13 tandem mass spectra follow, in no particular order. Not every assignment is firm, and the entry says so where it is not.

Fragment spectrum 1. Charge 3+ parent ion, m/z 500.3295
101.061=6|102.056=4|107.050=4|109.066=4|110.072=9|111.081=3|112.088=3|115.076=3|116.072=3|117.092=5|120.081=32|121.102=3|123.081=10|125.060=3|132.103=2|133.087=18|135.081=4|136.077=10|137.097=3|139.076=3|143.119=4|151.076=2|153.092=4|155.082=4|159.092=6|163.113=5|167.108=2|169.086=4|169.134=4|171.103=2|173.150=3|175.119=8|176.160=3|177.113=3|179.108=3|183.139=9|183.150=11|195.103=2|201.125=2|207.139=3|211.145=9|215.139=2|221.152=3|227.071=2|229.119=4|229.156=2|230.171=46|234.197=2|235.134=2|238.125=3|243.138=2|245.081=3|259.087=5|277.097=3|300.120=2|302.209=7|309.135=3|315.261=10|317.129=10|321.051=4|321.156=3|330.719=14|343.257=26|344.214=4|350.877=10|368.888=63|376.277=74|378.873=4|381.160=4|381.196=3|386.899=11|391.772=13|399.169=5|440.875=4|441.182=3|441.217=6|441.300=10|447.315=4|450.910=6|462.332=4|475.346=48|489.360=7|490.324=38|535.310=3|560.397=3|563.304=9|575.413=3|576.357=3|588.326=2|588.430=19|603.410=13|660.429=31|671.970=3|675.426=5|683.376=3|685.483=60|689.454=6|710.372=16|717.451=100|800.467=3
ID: [TMT6plex]-IFLGGPPLVK[TMT6plex], 0.99
Precursor error: -1.5 ppm | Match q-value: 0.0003 | Neutral mass: 1497.967 Da
Ion assignments: y1 = 376.277; y2 = 475.346; y3 = 588.430; y4 = 685.483; y5 2+ = 391.772; b1 = 343.257; b2 = 490.324; b3 = 603.410; b4 = 660.429; b5 = 717.451; a1 = 315.261; a2 = 462.332; a3 = 575.413; a5 = 689.454; internal GP = 155.082; internal PL-CO = 183.150; internal PL = 211.145; Imm-F = 120.081; whole tag = 230.171

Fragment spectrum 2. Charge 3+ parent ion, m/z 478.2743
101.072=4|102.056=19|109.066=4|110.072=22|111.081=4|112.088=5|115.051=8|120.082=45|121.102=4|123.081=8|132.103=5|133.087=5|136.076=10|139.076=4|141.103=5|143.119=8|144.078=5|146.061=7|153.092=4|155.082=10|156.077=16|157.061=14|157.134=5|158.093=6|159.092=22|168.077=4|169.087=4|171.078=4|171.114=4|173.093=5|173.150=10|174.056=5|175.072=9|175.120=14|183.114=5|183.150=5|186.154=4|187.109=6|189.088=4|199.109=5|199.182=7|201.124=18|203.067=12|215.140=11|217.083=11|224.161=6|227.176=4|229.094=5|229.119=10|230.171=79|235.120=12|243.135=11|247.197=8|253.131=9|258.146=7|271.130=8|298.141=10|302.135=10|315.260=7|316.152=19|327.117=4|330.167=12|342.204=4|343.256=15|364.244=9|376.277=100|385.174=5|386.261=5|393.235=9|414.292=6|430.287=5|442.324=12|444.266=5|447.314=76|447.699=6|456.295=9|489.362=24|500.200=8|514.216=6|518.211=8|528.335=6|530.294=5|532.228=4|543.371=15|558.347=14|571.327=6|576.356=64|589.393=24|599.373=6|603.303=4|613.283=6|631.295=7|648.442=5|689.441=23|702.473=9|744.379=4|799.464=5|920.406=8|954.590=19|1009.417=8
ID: SDVTDLIIEAK[TMT6plex], 0.99
Precursor error: -0.9 ppm | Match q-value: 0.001 | Neutral mass: 1431.801 Da
Ion assignments: y1 = 376.277; y2 = 447.314; y2 2+ = 224.161; y3 = 576.356; y4 = 689.441; b2 = 203.067; b3 = 302.135; b5 = 518.211; b6 = 631.295; b7 = 744.379; y2-NH3 = 430.287; y3-H2O = 558.347; b4-H2O = 385.174; b5-H2O = 500.200; b6-H2O = 613.283; a2 = 175.072; a6 = 603.303; internal DVT-H2O = 298.141; internal DVT = 316.152; internal TDL = 330.167; internal DLI = 342.204; Imm-E = 102.056; whole tag = 230.171

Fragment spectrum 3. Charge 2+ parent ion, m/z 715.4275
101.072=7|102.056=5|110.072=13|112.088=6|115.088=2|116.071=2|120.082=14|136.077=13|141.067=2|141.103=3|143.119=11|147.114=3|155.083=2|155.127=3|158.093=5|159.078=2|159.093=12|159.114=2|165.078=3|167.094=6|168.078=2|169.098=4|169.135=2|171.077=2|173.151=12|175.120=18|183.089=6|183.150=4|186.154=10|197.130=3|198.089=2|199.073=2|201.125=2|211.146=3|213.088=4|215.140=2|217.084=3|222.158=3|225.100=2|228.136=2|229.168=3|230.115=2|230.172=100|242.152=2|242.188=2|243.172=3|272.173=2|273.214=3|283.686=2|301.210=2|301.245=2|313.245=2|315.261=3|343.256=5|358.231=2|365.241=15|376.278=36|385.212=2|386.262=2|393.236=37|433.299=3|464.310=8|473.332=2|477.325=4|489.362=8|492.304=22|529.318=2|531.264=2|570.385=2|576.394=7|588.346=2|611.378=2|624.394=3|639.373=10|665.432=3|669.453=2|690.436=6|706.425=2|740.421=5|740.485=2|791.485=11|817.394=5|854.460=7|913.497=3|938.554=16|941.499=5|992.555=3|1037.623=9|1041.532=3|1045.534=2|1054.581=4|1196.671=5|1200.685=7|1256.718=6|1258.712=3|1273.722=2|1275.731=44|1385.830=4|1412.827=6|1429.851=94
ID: [TMT6plex]-YVFTNSLK[TMT6plex], 0.99
Precursor error: +1.5 ppm | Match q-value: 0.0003 | Neutral mass: 1428.840 Da
Ion assignments: y1 = 376.278; y2 = 489.362; y3 = 576.394; y4 = 690.436; y5 = 791.485; y6 = 938.554; y7 = 1037.623; b1 = 393.236; b2 = 492.304; b3 = 639.373; b4 = 740.421; b5 = 854.460; b6 = 941.499; b7 = 1054.581; a1 = 365.241; a2 = 464.310; a3 = 611.378; a6 = 913.497; p-H2O 2+ = 706.425; p = 1429.851; Imm-F = 120.082; Imm-Y = 136.077; whole tag = 230.172

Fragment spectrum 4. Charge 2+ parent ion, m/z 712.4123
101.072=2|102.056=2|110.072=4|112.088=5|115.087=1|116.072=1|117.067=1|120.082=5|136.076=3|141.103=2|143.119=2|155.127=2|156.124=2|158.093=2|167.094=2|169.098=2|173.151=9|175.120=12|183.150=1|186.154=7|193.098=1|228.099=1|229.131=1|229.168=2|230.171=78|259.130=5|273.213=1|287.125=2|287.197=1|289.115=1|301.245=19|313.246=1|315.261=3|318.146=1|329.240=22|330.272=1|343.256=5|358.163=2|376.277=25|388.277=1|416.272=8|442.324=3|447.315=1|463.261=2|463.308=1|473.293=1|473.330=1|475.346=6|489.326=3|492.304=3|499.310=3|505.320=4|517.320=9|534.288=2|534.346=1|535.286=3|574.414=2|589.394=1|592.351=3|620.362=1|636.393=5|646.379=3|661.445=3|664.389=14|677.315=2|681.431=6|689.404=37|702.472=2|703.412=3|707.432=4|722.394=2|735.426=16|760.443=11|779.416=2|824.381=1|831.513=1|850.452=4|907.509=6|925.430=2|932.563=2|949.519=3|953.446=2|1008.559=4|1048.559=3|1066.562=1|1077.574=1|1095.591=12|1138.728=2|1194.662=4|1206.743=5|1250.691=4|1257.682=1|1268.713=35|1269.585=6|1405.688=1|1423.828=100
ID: [TMT6plex]-VSTFAPSEK[TMT6plex], 0.99
Precursor error: -1.7 ppm | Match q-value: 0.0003 | Neutral mass: 1422.810 Da
Ion assignments: y1 = 376.277; y2 = 505.320; y3 = 592.351; y4 = 689.404; y5 = 760.443; y6 = 907.509; y7 = 1008.559; y8 = 1095.591; b1 = 329.240; b2 = 416.272; b3 = 517.320; b4 = 664.389; b5 = 735.426; b8 = 1048.559; y8-H2O = 1077.574; b3-H2O = 499.310; b4-H2O = 646.379; a1 = 301.245; a2 = 388.277; a3 = 489.326; a4 = 636.393; a5 = 707.432; p-H2O 2+ = 703.412; p = 1423.828; Imm-E = 102.056; Imm-F = 120.082; whole tag = 230.171

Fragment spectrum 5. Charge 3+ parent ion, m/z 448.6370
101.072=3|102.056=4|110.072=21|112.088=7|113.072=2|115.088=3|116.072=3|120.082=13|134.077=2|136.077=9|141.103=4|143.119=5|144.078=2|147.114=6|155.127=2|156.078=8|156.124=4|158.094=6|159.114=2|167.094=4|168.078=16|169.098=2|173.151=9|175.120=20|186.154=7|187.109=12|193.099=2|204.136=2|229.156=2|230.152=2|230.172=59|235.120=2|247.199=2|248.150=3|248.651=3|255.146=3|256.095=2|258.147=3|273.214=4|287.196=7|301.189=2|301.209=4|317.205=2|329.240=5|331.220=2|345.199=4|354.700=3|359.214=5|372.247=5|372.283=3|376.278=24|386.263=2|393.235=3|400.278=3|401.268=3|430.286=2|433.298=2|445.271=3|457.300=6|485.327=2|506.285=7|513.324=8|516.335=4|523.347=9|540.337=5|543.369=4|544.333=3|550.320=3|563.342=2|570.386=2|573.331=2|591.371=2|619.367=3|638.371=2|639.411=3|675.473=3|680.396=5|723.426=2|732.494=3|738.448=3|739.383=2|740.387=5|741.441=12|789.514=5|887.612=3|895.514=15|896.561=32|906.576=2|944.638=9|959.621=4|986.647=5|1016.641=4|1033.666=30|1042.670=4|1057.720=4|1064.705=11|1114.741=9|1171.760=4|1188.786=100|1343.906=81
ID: [TMT6plex]-GIGGPK[TMT6plex]K[TMT6plex], 0.40 / something unlisted, 0.60
Neutral mass: 1342.889 Da
Ion assignments: y1 = 376.278; y4 = 887.612; y5 = 944.638; y6 = 1057.720; b1 = 287.196; b2 = 400.278; b3 = 457.300; a2 = 372.283; p = 1343.906; whole tag = 230.172

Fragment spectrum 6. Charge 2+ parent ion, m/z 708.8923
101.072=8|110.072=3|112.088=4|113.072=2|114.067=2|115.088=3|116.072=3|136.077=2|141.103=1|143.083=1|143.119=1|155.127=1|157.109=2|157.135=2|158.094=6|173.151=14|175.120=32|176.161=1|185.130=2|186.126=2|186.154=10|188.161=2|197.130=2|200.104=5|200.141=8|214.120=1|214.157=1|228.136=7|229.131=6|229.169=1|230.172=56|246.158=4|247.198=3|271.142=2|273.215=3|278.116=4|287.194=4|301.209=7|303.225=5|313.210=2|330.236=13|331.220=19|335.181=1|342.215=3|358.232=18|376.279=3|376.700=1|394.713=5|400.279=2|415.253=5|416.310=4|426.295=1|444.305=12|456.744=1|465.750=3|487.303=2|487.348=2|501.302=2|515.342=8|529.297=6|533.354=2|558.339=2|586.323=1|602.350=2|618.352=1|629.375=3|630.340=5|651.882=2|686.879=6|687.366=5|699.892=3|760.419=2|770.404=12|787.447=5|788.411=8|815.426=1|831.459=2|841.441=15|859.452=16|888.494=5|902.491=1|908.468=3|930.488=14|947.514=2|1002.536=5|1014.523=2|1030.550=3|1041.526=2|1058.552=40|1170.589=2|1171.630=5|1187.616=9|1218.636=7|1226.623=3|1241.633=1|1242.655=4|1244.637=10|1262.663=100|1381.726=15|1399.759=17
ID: [TMT6plex]-QGNTGTAAQIAR, 0.99
Precursor error: +1.2 ppm | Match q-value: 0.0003 | Neutral mass: 1415.770 Da
Ion assignments: y1 = 175.120; y2 = 246.158; y4 = 487.303; y5 = 558.339; y6 = 629.375; y8 = 787.447; y9 = 888.494; y10 = 1002.536; b1 = 358.232; b2 = 415.253; b3 = 529.297; b4 = 630.340; b5 = 687.366; b6 = 788.411; b7 = 859.452; b8 = 930.488; b9 = 1058.552; b10 = 1171.630; y1-H2O = 157.109; y1-NH3 = 158.094; y2-NH3 = 229.131; y3-NH3 = 342.215; b6-H2O = 770.404; b7-H2O = 841.441; b9-NH3 = 1041.526; a1 = 330.236; a3 = 501.302; a4 = 602.350; a6 = 760.419; a7 = 831.459; a8 = 902.491; a9 = 1030.550; p-H2O 2+ = 699.892; internal AAQ = 271.142; Imm-Q = 101.072; Imm-R-NH3 = 112.088; whole tag = 230.172

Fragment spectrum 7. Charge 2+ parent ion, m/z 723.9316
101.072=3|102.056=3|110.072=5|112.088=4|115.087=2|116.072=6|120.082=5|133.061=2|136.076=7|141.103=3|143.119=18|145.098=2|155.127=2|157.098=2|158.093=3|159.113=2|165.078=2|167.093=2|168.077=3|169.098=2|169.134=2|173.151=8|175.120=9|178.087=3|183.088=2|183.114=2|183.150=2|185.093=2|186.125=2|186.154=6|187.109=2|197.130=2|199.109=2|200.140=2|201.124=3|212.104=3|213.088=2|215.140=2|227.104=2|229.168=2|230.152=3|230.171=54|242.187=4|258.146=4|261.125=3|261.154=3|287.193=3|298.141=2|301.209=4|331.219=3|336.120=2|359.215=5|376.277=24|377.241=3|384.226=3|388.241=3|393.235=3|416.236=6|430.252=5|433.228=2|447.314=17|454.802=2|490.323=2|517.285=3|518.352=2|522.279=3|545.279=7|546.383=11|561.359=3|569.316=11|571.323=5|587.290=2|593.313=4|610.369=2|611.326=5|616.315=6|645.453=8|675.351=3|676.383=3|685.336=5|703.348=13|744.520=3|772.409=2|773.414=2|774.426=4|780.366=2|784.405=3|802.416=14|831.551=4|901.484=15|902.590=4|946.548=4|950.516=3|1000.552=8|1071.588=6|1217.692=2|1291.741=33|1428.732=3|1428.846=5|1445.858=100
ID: [TMT6plex]-GEEASVVVAK[TMT6plex], 0.99
Precursor error: -0.6 ppm | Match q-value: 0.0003 | Neutral mass: 1445.849 Da
Ion assignments: y1 = 376.277; y2 = 447.314; y3 = 546.383; y4 = 645.453; y5 = 744.520; y6 = 831.551; y7 = 902.590; b1 = 287.193; b2 = 416.236; b3 = 545.279; b4 = 616.315; b5 = 703.348; b6 = 802.416; b7 = 901.484; b8 = 1000.552; b9 = 1071.588; b5-H2O = 685.336; b6-H2O = 784.405; a2 = 388.241; a3 = 517.285; a5 = 675.351; a6 = 774.426; internal ASV = 258.146; Imm-E = 102.056; whole tag = 230.171

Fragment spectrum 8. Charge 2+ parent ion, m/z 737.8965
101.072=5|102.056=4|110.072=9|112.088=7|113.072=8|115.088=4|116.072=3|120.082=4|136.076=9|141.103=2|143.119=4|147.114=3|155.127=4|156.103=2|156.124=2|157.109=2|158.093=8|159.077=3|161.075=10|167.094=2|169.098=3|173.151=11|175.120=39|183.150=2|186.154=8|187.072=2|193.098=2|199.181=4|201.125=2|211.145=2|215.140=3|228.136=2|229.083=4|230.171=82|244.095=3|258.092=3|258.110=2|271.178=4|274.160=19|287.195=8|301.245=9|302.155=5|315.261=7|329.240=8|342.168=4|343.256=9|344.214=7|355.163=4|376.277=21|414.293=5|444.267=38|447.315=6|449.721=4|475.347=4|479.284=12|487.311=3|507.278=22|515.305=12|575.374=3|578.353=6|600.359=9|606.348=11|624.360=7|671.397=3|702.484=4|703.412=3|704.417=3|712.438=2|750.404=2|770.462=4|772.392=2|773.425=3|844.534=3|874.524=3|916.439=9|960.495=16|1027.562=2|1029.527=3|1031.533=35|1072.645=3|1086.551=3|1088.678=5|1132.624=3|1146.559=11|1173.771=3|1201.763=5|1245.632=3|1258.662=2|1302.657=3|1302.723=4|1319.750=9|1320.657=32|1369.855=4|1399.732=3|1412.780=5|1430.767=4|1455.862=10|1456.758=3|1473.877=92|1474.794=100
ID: [TMT6plex]-VDAPC[Carbamidomethyl]SGLGTLR, 0.99
Precursor error: -1.9 ppm | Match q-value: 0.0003 | Neutral mass: 1473.778 Da
Ion assignments: y1 = 175.120; y7 = 703.412; y9 = 960.495; y10 = 1031.533; y11 = 1146.559; b1 = 329.240; b2 = 444.267; b3 = 515.305; b5 = 772.392; b7 = 916.439; b8 = 1029.527; b9 = 1086.551; y1-H2O = 157.109; y1-NH3 = 158.093; y2-NH3 = 271.178; a1 = 301.245; a3 = 487.311; p = 1474.794; internal GLG = 228.136; Imm-R-NH3 = 112.088; whole tag = 230.171

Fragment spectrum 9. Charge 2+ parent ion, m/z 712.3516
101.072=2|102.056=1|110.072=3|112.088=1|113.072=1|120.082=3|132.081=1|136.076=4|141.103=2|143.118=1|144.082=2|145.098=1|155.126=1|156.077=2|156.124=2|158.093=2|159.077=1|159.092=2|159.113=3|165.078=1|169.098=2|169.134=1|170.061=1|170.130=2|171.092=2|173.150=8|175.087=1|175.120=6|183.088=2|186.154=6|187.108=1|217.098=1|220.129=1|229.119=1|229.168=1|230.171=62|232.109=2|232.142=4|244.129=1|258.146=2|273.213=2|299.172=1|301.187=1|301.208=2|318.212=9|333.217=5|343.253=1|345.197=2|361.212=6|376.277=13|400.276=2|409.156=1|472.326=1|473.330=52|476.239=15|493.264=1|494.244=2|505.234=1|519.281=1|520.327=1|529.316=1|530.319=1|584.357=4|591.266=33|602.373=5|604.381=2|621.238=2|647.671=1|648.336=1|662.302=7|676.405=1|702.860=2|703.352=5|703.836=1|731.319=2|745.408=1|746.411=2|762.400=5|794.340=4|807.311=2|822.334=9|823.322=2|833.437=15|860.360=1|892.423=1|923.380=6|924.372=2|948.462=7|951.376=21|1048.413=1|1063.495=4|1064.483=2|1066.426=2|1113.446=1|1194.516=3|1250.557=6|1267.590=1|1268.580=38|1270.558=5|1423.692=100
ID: [TMT6plex]-MDDAC[Carbamidomethyl]EPK[TMT6plex], 0.99
Precursor error: -0.2 ppm | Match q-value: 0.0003 | Neutral mass: 1422.689 Da
Ion assignments: y1 = 376.277; y2 = 473.330; y3 = 602.373; y4 = 762.400; y5 = 833.437; y6 = 948.462; y7 = 1063.495; b1 = 361.212; b2 = 476.239; b3 = 591.266; b4 = 662.302; b5 = 822.334; b6 = 951.376; y3-H2O = 584.357; a1 = 333.217; a5 = 794.340; a6 = 923.380; p-H2O 2+ = 703.352; p-NH3 2+ = 703.836; p = 1423.692; Imm-E = 102.056; whole tag = 230.171

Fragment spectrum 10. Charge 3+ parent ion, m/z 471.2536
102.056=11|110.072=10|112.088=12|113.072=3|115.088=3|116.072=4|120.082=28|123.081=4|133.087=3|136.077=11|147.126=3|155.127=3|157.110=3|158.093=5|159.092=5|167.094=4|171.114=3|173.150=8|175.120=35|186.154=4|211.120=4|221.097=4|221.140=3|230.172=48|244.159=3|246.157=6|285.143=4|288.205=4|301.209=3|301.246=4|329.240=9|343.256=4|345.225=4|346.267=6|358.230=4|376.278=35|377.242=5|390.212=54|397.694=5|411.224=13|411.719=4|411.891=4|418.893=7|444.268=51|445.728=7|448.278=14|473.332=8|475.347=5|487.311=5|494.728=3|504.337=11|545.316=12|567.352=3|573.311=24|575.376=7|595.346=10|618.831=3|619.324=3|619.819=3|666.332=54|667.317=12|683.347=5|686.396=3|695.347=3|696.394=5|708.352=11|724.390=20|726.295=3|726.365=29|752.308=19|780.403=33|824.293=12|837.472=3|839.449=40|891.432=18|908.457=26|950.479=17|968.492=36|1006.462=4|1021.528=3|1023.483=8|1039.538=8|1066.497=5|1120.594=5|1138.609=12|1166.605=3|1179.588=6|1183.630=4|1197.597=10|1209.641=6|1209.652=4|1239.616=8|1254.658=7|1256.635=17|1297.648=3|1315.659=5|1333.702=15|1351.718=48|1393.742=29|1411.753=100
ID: unknown
Neutral mass: 1410.739 Da

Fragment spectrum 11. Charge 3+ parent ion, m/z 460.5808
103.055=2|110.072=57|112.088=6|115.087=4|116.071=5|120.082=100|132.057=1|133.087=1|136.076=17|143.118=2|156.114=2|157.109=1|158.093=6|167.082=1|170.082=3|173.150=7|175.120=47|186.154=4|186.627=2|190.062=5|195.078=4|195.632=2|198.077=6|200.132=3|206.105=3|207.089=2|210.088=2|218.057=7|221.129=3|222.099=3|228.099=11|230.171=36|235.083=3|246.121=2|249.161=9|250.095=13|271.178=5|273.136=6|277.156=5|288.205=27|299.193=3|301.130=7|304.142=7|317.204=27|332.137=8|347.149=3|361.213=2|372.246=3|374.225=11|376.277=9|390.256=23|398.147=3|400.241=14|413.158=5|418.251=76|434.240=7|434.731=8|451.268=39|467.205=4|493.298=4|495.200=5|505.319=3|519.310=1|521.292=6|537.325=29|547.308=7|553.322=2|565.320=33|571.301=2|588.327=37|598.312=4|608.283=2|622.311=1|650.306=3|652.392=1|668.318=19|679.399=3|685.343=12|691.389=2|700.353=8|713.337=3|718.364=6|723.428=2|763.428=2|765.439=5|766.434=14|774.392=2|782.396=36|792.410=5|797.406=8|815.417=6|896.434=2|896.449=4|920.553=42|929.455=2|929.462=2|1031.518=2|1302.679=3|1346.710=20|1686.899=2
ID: [TMT6plex]-STFP[Oxidation]NHYIR, 0.65 / something unlisted, 0.35
Neutral mass: 1378.721 Da
Ion assignments: y1 = 175.120; y2 = 288.205; y3 = 451.268; y4 = 588.327; y6 = 815.417; b1 = 317.204; b2 = 418.251; b3 = 565.320; b5 = 792.410; b6 = 929.462; y1-H2O = 157.109; y1-NH3 = 158.093; y2-NH3 = 271.178; y3-NH3 = 434.240; y4-NH3 = 571.301; y5-NH3 = 685.343; b2-H2O = 400.241; b3-H2O = 547.308; b5-H2O = 774.392; a2 = 390.256; a3 = 537.325; internal P[Oxidation]N = 228.099; internal YI-CO = 249.161; internal HY-CO = 273.136; internal YI = 277.156; internal HY = 301.130; Imm-H = 110.072; Imm-R-NH3 = 112.088; Imm-F = 120.082; Imm-Y = 136.076; whole tag = 230.171

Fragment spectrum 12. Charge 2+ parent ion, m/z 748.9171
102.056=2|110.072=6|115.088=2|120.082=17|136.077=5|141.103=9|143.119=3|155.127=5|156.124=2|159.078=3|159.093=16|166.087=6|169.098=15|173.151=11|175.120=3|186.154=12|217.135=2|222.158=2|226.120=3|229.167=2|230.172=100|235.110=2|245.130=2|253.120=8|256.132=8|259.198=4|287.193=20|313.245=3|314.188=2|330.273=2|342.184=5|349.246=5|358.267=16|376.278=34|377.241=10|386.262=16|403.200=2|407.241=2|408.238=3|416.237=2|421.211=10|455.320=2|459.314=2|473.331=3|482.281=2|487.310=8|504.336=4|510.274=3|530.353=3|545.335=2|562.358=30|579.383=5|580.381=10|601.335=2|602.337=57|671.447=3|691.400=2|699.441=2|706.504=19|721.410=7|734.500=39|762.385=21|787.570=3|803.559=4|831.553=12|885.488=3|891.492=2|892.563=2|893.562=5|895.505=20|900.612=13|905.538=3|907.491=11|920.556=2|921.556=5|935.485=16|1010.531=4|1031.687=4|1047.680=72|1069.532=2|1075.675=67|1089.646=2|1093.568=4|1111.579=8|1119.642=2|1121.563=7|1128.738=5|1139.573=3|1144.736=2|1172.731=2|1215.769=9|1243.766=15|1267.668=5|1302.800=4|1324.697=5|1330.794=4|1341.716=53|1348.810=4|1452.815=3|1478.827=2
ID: [TMT6plex]-GVTDFWWK[TMT6plex], 0.99
Precursor error: -2.2 ppm | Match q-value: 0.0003 | Neutral mass: 1495.820 Da
Ion assignments: y1 = 376.278; y2 = 562.358; y4 = 895.505; y5 = 1010.531; y6 = 1111.579; b1 = 287.193; b2 = 386.262; b3 = 487.310; b4 = 602.337; b6 = 935.485; b7 = 1121.563; y2-NH3 = 545.335; y6-H2O = 1093.568; a1 = 259.198; a2 = 358.267; a3 = 459.314; a6 = 907.491; Imm-F = 120.082; Imm-W = 159.093; whole tag = 230.172

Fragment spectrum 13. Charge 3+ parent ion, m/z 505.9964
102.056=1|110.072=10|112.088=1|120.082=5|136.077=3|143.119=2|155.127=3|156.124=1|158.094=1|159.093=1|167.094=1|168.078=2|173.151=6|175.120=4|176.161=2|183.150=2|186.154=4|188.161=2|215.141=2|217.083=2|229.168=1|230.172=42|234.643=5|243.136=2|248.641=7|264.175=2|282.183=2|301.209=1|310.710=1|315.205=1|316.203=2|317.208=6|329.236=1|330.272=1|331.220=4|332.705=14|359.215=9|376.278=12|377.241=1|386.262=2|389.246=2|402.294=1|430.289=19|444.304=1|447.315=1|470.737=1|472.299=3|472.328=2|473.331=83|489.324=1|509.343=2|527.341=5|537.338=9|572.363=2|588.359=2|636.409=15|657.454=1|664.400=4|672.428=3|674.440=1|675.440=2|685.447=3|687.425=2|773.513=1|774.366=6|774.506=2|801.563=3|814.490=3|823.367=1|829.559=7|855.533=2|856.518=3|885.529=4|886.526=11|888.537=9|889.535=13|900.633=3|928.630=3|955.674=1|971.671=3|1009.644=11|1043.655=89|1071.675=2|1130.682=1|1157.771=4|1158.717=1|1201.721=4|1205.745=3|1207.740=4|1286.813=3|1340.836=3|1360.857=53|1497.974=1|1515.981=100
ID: [TMT6plex]-Q[Deamidated]LK[TMT6plex]VDPK[TMT6plex], 0.99
Precursor error: +2.2 ppm | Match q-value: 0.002 | Neutral mass: 1514.967 Da
Ion assignments: y1 = 376.278; y2 = 473.331; y3 = 588.359; y4 = 687.425; y6 = 1157.771; b1 = 359.215; b2 = 472.299; b3 = 829.559; b4 = 928.630; b5 = 1043.655; a1 = 331.220; a2 = 444.304; a3 = 801.563; a4 = 900.633; p = 1515.981; internal K[TMT6plex]VD = 572.363; internal LK[TMT6plex]VD = 685.447; whole tag = 230.172

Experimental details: organism=Cupriavidus necator H16. Proteins were subjected to digestion with trypsin. Spectra were acquired on Q Exactive. Where isotope peaks gave a fragment's charge, it was converted to its singly charged m/z.